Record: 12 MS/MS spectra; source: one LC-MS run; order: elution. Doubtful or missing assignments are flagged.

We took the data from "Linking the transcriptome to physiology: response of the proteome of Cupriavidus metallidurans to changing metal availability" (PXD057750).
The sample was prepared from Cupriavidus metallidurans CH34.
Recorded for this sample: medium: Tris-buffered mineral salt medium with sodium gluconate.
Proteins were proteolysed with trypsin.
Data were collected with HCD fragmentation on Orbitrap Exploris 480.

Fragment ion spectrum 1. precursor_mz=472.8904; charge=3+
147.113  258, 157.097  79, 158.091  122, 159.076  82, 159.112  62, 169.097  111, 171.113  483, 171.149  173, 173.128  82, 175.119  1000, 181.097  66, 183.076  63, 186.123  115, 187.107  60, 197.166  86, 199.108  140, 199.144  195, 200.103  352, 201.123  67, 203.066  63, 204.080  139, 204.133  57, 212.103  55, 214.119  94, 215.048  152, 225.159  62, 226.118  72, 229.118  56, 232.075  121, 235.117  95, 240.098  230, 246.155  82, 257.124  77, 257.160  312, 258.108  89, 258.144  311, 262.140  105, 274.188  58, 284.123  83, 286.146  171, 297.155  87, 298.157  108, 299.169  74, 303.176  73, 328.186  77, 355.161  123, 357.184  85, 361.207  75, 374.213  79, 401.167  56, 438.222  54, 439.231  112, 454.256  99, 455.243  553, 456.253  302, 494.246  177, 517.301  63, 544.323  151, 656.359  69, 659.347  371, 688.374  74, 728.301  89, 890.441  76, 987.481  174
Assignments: y1 = 147.11, y8++ = 494.25, y8 = 987.48, a2 = 204.08, b2 = 232.08, y7 = 890.44, y5 = 688.37
Proposed peptide: AC[+57.0215]PTPSDHYQLK - 0.85
Chemical formula: C61H93N17O20S | Protein match: Acyl-CoA synthetase (Rmet_1061, Q1LPH9) | Order taken from the database: A1-C2, P3-T4, S6-D7, H8-L11

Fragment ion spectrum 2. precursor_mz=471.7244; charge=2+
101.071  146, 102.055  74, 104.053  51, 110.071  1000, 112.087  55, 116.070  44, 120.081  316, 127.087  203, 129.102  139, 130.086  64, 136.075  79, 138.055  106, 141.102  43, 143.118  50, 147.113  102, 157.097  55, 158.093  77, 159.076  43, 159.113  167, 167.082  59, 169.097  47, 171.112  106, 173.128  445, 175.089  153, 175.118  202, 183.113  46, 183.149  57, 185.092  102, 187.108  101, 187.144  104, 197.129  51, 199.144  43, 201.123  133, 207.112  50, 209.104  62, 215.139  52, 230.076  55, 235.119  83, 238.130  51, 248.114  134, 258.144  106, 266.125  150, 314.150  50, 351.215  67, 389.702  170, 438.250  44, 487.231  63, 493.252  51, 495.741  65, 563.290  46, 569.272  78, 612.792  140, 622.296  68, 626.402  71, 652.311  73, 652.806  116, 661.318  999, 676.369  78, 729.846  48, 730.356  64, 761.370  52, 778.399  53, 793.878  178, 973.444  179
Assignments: F immonium = 120.08, a2 = 175.09, y1-H2O = 129.10, y4-NH3++ = 248.11, y1 = 147.11, y6-CH4SO = 676.37, y1-NH3 = 130.09, M immonium = 104.05, y5++ = 314.15
Proposed peptide: AMLDFAM[+15.9949]K - 0.70; or AM[+15.9949]LDFAMK - 0.15
Protein match: Alkylhydroperoxidase AhpD core:Uncharacterized peroxidase-related protein (Rmet_0758, Q1LQD2)

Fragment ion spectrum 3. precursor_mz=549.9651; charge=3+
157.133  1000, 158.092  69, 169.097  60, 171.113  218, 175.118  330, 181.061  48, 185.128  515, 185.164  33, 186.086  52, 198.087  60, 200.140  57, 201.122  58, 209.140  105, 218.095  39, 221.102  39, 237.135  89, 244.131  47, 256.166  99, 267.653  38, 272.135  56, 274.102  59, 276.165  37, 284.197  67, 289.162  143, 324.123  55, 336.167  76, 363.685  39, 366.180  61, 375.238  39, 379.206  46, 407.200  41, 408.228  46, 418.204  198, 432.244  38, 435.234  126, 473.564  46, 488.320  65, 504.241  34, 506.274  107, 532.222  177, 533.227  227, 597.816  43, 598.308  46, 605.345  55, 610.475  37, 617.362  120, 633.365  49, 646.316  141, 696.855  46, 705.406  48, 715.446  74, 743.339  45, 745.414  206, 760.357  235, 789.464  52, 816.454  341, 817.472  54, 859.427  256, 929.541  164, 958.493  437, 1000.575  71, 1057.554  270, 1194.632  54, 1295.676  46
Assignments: a2 = 157.13, b2 = 185.13, y8 = 958.49, y1 = 175.12, y9 = 1057.55, y7 = 859.43, y6 = 760.36, y4 = 533.23, y3 = 418.20, y2 = 289.16, y5 = 646.32, PTHV internal = 435.23, HV-CO internal = 209.14, b3 = 256.17, HV internal = 237.14, PTH internal = 336.17, y1-NH3 = 158.09, AP internal = 169.10, y2-NH3 = 272.14, y10 = 1194.63, b8 = 789.46, y11 = 1295.68, y12++ = 696.86, y6-NH3 = 743.34, y10++ = 597.82, APTH internal = 407.20
Proposed peptide: ALAPTHVVVNIDENR - 0.99
Chemical formula: C71H118N22O23 | Protein match: Periplasmic metal ion binding protein (Rmet_0100, Q1LS90) | Order taken from the database: A1-L2
Looks chimeric with: VALAQEIVTR, 2+, precursor 550.33. Ions: b2 = 171.11, y2 = 276.17, b3 = 284.20, y3 = 375.24, y4 = 488.32, y5 = 617.36, y7 = 816.45, y8 = 929.54, y9 = 1000.58

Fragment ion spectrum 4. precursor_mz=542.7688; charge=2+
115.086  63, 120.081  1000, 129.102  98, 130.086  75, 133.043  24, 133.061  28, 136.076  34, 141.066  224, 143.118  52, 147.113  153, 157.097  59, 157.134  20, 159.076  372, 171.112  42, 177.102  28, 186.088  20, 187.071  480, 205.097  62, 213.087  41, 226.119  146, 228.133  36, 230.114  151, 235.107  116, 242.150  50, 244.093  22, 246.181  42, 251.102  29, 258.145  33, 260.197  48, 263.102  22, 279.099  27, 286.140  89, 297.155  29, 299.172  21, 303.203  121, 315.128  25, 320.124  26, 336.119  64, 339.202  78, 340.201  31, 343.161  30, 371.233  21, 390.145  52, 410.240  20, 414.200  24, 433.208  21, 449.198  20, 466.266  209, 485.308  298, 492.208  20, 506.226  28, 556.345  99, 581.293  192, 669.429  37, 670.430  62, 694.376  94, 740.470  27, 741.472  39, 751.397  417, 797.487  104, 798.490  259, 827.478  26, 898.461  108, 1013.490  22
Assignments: F immonium = 120.08, b2 = 187.07, y7 = 751.40, a2 = 159.08, y4 = 466.27, y5 = 581.29, y1 = 147.11, y3 = 303.20, DF-CO internal = 235.11, y8 = 898.46, y1-H2O = 129.10, y6 = 694.38, y1-NH3 = 130.09, DYG internal = 336.12, FG internal = 205.10, GV internal = 157.10, GI-CO internal = 143.12, y2 = 246.18, GI internal = 171.11, Y immonium = 136.08, DY-CO internal = 251.10, FG-CO internal = 177.10, DY internal = 279.10, DFG internal = 320.12, y9 = 1013.49, DF internal = 263.10, DFGI internal = 433.21
Proposed peptide: ADFGIDYGVK - 0.99
Chemical formula: C50H73N11O16 | Protein match: Polyprenyl-pyrophosphate binding protein (yceI, Q1LJ50) | Order taken from the database: none
Looks chimeric with: DAVGALAPQLK, 2+, precursor 541.81. Ions: y2 = 260.20, b3 = 286.14, b4 = 343.16, b5 = 414.20, y4 = 485.31, y5 = 556.35, y6 = 669.43, y7 = 740.47, y8 = 797.49

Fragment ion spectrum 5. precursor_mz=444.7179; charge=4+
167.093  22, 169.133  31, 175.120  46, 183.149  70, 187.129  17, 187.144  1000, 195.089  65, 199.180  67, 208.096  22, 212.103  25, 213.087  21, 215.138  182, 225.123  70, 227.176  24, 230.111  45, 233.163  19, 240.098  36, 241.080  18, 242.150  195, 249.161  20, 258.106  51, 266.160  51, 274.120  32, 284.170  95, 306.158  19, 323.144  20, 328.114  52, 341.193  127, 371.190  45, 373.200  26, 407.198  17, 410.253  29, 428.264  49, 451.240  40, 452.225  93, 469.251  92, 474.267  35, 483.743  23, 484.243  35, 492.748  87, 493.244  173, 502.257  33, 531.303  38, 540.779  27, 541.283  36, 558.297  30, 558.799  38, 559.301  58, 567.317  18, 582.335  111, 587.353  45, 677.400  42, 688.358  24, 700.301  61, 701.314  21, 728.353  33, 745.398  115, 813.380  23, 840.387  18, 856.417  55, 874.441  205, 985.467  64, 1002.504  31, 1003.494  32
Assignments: y6 = 700.30, b5 = 559.30, b4 = 428.26, y1 = 175.12, b5-H2O = 541.28, b4-H2O = 410.25, b6 = 688.36, y7 = 813.38, y7++ = 407.20
Proposed peptide: RIASMEQFLDDASHR - 0.90
Chemical formula: C74H118N24O25S | Protein match: Succinate-semialdehyde dehydrogenase (gabD, Q1LG97) | Order taken from the database: R1-S4, Q7-F8, D10-H14
Looks chimeric with: TLLQEYLQGHK, 3+, precursor 443.91. Ions: b2 = 215.14, y2 = 284.17, y3 = 341.19, y4 = 469.25, y5 = 582.34, y6 = 745.40, y7 = 874.44, y8 = 1002.50

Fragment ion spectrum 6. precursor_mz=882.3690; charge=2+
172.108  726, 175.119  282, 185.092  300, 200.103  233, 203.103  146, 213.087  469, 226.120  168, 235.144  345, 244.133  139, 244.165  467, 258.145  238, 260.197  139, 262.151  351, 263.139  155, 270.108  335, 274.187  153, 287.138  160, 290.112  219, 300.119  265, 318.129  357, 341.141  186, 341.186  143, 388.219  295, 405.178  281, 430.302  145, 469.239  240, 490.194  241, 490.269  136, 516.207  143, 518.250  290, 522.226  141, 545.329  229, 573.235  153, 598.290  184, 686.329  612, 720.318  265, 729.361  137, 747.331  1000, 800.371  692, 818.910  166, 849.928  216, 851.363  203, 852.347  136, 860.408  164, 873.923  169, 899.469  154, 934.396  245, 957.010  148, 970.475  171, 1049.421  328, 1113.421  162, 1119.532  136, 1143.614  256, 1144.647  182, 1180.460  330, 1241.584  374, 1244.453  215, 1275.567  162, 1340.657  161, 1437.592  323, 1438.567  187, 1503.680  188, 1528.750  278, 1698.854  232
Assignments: a2 = 235.14, y10-CH4SO = 1180.46, y9-CH4SO = 1049.42, y13-CH4SO = 1437.59, y1 = 175.12, y6 = 720.32, y8-CH4SO = 934.40, y10 = 1244.45, y7 = 851.36, y9 = 1113.42, b2 = 263.14, y2 = 274.19
Proposed peptide: VYSGLMDM[+15.9949]MSDDEVR - 0.80

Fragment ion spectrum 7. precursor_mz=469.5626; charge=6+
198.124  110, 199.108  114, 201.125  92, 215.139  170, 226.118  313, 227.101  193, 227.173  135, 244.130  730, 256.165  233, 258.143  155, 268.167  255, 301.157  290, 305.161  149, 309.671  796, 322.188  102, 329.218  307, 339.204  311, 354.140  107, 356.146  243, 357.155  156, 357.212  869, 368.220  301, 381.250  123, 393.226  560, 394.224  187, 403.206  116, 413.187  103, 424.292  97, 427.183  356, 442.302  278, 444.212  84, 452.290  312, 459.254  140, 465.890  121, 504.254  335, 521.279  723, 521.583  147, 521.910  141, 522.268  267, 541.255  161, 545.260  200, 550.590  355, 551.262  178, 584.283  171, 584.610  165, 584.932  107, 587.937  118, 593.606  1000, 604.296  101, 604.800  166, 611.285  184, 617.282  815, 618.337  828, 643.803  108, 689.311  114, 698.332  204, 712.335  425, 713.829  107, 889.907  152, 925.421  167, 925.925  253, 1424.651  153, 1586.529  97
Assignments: b15+++ = 593.61, y5 = 618.34, b16+++ = 617.28, y5++ = 309.67, y4 = 521.28, y3 = 393.23, b12++ = 712.34, PEEA internal = 427.18, b14+++ = 550.59, y4-NH3 = 504.25, PQ internal = 226.12, LPQ internal = 339.20, y5-NH3++ = 301.16, b16++ 13C = 925.93, PEE internal = 356.15, PE internal = 227.10, TL internal = 215.14, b16++ = 925.42, b15++ = 889.91, y2-NH3 = 305.16, PE-CO internal = 199.11, PQ-CO internal = 198.12, b11++ = 643.80, b3 = 354.14, y2 = 322.19
Proposed peptide: TDHEGRPIHGWHPEEAMTLPQAFR - 0.90
Chemical formula: C124H182N38O36S | Protein match: Metal-dependent amidohydrolase with the TIM-barrel fold (Rmet_4653, Q1LEB1) | Order taken from the database: T1-H3, E4-W11, P13-E14, M17-L19, F23-R24

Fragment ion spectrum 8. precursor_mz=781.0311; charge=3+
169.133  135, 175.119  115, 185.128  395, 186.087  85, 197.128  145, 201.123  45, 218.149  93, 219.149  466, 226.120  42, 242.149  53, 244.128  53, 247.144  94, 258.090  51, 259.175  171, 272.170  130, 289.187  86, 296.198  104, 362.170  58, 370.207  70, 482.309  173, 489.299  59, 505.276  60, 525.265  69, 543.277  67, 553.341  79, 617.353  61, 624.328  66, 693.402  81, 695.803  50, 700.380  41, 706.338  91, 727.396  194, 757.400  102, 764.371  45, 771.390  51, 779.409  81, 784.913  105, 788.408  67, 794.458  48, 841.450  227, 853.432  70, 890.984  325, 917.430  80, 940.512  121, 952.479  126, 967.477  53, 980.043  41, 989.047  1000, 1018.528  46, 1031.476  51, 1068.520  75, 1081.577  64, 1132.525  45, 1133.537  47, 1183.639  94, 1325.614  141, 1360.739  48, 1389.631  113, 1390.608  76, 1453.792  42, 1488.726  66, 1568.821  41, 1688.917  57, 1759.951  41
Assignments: a2 = 219.15, y4 = 482.31, y12-CH4SO = 1325.61, y2 = 272.17, b8 = 952.48, y1 = 175.12, y7 = 757.40, b2 = 247.14, y7-CH4SO = 693.40, y8 = 917.43, y5 = 553.34, y10-CH4SO = 1068.52, y8-CH4SO = 853.43, b9++ = 525.27, b3 = 362.17, y9-CH4SO = 967.48, y9 = 1031.48, b7-H2O = 771.39, y10 13C = 1133.54, y10 = 1132.53, y6 = 700.38
Proposed peptide: FVDADKLYPC[+57.0215]TNC[+57.0215]GM[+15.9949]APLPR - 0.99
Chemical formula: C101H157N27O31S3 | Protein match: 5-methyltetrahydropteroyltriglutamate-homocysteine methyltransferase (metE, Q1LD42) | Order taken from the database: F1-V2, A4-Y8, P17-L18

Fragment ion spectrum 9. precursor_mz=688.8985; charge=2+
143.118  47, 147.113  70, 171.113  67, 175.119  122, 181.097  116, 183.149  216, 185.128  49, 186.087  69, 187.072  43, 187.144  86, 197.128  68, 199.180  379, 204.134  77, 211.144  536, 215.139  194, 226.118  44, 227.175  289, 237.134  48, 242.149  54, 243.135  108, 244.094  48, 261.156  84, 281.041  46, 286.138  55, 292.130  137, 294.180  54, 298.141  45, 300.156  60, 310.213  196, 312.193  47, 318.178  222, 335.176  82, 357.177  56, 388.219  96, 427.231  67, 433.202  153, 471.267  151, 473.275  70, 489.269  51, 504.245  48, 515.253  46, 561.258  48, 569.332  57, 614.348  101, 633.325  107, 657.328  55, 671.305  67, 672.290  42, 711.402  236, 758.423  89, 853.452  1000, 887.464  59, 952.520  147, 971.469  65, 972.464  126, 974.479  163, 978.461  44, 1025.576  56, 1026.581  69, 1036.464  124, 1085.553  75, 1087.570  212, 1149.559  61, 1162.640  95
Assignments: y9 = 853.45, PLV internal = 310.21, b2 = 215.14, y5 = 471.27, y10 = 952.52, y1 = 175.12, a2 = 187.14, b2-H2O = 197.13, y9++ = 427.23, VADA internal = 357.18, y7 = 657.33, VAD internal = 286.14, b3-H2O = 294.18, DAG internal = 244.09, b3 = 312.19, GAP internal = 226.12
Proposed peptide: ITPLVPVADAGAPR - 0.99
Chemical formula: C62H105N17O18 | Protein match: Dual-specificity RNA methyltransferase RlmN (rlmN, Q1LLI8) | Order taken from the database: I1-T2, P6-V7, A8-D9, A10-P13

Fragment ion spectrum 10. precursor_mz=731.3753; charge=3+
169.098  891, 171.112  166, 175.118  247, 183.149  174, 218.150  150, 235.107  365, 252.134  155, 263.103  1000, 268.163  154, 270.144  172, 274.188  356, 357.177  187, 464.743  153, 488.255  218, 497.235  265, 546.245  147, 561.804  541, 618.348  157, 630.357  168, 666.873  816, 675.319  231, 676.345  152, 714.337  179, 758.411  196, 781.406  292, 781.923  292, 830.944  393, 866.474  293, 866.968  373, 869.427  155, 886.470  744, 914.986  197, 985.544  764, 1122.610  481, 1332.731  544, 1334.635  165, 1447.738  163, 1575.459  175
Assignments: b2 = 263.10, PA internal = 169.10, y11++ = 666.87, y8 = 985.54, y7 = 886.47, y11 = 1332.73, y9++ = 561.80, y9 = 1122.61, y14++ = 830.94, y15++ 13C = 866.97, a2 = 235.11, y2 = 274.19, y15++ = 866.47, y13++ = 781.41, PAVND internal = 497.24, y1 = 175.12, y16++ = 914.99, y6 = 758.41, QVE internal = 357.18, TPA internal = 270.14, y5 = 630.36, AV internal = 171.11, y12 = 1447.74, y10++ = 618.35, TPA-H2O internal = 252.13
Proposed peptide: FDTPAVNDPIHVQQQVEVR - 0.99
Chemical formula: C96H150N28O31 | Protein match: Glycoside-hydrolase family GH114 TIM-barrel domain-containing protein (pelA, Q1LFQ4) | Order taken from the database: F1-D2, Q15-E17

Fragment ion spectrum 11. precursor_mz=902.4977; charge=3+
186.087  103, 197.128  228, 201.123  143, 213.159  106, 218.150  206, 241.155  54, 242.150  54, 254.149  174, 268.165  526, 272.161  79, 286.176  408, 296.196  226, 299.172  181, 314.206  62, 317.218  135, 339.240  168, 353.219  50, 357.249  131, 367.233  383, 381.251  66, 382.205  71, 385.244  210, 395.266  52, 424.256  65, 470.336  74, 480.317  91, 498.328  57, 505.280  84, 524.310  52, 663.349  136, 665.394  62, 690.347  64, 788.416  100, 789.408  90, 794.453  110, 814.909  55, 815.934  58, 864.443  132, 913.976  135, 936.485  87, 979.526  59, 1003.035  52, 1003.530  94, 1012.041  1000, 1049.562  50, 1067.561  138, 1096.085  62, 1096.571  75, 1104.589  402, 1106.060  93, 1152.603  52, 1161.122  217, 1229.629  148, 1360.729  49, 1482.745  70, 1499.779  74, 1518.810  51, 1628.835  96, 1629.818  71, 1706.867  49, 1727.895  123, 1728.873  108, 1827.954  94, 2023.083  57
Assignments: y21++ = 1012.04, b3-H2O = 268.17, b3 = 286.18, y23++ = 1104.59, b4-H2O = 367.23, PV internal = 197.13, PVV internal = 296.20, y24++ = 1161.12, b4 = 385.24, y2 = 218.15, LGQ internal = 299.17, ATV-H2O internal = 254.15, y14 = 1229.63, y2-NH3 = 201.12, y22-NH3++ = 1067.56, y7 = 663.35, y3 = 317.22, y19++ = 913.98, y18++ = 864.44, a4 = 357.25, y18 = 1727.90, VL internal = 213.16, GQ internal = 186.09, y21-NH3++ = 1003.53, b5-H2O = 480.32, y5 = 505.28, ATV internal = 272.16, a5 = 470.34, y16 = 1499.78, GQPV internal = 382.21, y16-NH3 = 1482.75, QPVV internal = 424.26, TVL internal = 314.21, b7-H2O = 665.39, b5 = 498.33, y21 = 2023.08, y17++ = 814.91, PVVV internal = 395.27, y21-H2O++ = 1003.04, y24-NH3++ = 1152.60, PVVVE internal = 524.31
Proposed peptide: LATVLGQPVVVENRPGAGGNIGTGMVAK - 0.90
Chemical formula: C117H201N35O36S | Protein match: Extra-cytoplasmic Solute Receptor (bug, Q1LRT4) | Order taken from the database: L1-T3, G6-Q7, P8-V9, N13-R14, P15-I21, G22-T23, G24-M25, A27-K28

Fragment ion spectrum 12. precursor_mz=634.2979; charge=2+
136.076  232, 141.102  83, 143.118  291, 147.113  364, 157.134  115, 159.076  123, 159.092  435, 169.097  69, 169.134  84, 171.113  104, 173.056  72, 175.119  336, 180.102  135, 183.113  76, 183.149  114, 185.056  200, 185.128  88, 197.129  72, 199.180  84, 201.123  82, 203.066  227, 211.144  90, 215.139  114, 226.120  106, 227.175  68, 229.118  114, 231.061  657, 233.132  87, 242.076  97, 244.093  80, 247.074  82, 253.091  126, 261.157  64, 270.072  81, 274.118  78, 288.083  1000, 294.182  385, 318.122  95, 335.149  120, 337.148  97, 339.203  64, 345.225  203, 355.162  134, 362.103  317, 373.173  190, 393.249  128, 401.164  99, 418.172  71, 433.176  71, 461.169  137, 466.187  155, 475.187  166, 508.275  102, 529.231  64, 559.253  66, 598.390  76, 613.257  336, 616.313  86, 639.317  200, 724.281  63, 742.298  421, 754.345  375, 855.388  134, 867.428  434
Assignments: b3 = 288.08, b2 = 231.06, y7 = 867.43, y2 = 294.18, y6 = 754.35, y1 = 147.11, DMD internal = 362.10, GL-CO internal = 143.12, a2 = 203.07, y5 = 639.32, a4 = 373.17, IDMD internal = 475.19, DMDV internal = 461.17, y3 = 393.25, ID internal = 229.12, GL internal = 171.11, y4 = 508.28, b4 = 401.16, LI-CO internal = 199.18, ID-CO internal = 201.12, DM internal = 247.07, b3-H2O = 270.07, DG internal = 173.06, LI internal = 227.18
Proposed peptide: DDGLIDMDVFK - 0.99
Chemical formula: C55H86N12O20S | Protein match: Cysteine desulfurase IscS (iscS, Q1LPL5) | Order taken from the database: none